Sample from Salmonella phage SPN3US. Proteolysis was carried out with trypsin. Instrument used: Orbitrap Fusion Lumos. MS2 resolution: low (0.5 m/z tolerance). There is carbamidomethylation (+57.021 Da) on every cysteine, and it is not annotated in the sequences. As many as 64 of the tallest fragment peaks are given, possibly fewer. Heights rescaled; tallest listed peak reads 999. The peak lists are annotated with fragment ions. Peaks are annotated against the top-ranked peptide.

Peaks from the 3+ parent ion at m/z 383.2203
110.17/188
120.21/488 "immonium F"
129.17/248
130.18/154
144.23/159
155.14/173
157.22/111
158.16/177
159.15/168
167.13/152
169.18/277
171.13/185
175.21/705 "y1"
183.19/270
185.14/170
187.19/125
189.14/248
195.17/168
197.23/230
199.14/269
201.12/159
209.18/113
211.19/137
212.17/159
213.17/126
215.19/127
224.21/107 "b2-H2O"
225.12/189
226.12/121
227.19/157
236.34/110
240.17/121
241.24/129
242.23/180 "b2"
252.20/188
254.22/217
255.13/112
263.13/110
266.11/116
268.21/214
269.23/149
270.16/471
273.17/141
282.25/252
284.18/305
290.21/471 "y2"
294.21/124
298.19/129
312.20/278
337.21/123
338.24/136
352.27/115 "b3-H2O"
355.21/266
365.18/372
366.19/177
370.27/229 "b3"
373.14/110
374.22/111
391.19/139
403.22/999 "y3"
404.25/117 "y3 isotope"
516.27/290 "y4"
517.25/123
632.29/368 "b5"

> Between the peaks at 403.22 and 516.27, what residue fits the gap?
The peaks are 113.05 apart, matching leucine or isoleucine (L/I) with residue mass 113.08.

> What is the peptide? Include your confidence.
KIQFDILDR (99%)

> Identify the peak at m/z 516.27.
m/z: 516.27 | Ion: y4 | Description: the last 4 residues (ILDR), charge 1+